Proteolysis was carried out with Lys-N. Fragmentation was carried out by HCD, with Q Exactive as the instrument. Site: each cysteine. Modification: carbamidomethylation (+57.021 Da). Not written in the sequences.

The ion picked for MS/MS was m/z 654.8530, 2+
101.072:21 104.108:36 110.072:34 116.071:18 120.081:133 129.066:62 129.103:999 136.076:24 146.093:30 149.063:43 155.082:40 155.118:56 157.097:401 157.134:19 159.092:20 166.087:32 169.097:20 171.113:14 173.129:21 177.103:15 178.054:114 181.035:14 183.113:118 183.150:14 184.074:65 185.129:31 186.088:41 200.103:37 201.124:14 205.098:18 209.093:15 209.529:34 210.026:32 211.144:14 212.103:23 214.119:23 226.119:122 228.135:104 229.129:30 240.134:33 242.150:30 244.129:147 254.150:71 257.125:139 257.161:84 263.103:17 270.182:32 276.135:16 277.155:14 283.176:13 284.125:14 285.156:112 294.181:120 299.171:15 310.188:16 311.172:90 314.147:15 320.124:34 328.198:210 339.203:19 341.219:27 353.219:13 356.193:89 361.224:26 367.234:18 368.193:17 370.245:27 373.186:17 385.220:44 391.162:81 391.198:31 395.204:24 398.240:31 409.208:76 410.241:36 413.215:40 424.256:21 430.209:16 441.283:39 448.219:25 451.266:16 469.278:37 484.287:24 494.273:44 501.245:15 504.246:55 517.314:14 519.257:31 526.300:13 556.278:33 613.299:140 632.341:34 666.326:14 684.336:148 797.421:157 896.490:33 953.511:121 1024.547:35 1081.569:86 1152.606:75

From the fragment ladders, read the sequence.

At charge 2+, a precursor m/z of 654.8530 gives a neutral mass of 1307.691 Da.

From the C-terminus, the y series, with water plus one proton (19.018) as its origin:
y1 166.087: +147.069 = F
y2 294.181: +128.094 = K
y3 409.208: +115.027 = D
y4 556.278: +147.070 = F
y5 613.299: +57.021 = G
y6 684.336: +71.037 = A
y7 797.421: +113.085 = L/I
y8 896.490: +99.069 = V
y9 953.511: +57.021 = G
y10 1024.547: +71.036 = A
y11 1081.569: +57.022 = G
y12 1152.606: +71.037 = A
Taking the last y ion from MH+ leaves 156.09 = a gap that could be R, or G + V

b ions: N-terminus first, starting mass one proton (1.007):
b(n) 157.097: +156.090 = a gap that could be R, or G + V
b(n) 228.135: +71.038 = A
b(n) 285.156: +57.021 = G
b(n) 356.193: +71.037 = A
b(n) 413.215: +57.022 = G

Reading, N- to C-terminus: <156.090>AGAGVLAGFDKF (unresolved stretches are given as masses). Any L could be I.

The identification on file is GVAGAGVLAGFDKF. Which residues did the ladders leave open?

156.090 = GV (calculated 156.090)
The peptide's calculated mass is 1307.687 Da.

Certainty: confident
Peak identities:
101.072  internal-AG-CO
120.081  immonium F
129.066  internal-AG
129.103  a2
157.097  b2
157.134  internal-LA-CO
166.087  y1
171.113  internal-VA
177.103  internal-GF-CO
185.129  internal-LA
186.088  internal-GAG
200.103  internal-AGA
205.098  internal-GF
228.135  b3
242.150  internal-LAG
244.129  internal-DK
257.125  internal-AGAG
257.161  a4
263.103  internal-FD
270.182  internal-GVL
276.135  internal-AGF
277.155  y2-NH3
285.156  b4
294.181  y2
299.171  internal-VAGA
320.124  internal-GFD
328.198  a5
341.219  internal-AGVL
356.193  b5
385.220  a6
391.162  internal-AGFD
391.198  y3-H2O
395.204  b6-H2O
409.208  y3
413.215  b6
448.219  internal-GFDK
494.273  b7-H2O
556.278  y4
613.299  y5
666.326  y6-H2O
684.336  y6
797.421  y7
896.490  y8
953.511  y9
1024.547  y10
1081.569  y11
1152.606  y12